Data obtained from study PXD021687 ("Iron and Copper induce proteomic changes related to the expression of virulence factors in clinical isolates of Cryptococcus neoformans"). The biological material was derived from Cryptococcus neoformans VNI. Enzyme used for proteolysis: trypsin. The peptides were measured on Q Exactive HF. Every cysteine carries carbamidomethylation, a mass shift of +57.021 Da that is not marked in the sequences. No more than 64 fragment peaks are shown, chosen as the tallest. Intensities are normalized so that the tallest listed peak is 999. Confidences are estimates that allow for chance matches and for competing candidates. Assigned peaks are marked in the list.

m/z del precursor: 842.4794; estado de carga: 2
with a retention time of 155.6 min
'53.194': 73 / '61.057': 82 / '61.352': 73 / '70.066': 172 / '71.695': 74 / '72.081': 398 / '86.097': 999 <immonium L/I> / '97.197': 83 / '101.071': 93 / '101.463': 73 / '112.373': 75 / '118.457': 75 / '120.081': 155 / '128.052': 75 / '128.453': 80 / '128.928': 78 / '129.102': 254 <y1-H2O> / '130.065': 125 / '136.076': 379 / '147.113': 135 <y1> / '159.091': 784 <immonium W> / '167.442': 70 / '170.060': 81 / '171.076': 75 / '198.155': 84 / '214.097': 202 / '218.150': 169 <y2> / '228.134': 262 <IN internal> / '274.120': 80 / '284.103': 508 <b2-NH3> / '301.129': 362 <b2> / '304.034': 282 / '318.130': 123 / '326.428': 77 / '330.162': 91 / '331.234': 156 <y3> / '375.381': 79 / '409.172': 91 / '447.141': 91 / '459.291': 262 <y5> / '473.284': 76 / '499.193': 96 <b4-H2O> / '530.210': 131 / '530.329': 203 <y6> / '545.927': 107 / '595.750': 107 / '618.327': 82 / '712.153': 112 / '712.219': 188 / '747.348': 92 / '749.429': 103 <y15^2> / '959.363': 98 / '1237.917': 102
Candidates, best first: {"WNDTIINALLAGALAK": "90%"}
Modified residues: none | Calculated mass: 1682.9356 Da | Precursor mass error: +5.2 ppm | Intensity explained: 48% | Cleavages seen: 7 of 15 | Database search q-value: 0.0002 | Protein's organism: Cryptococcus neoformans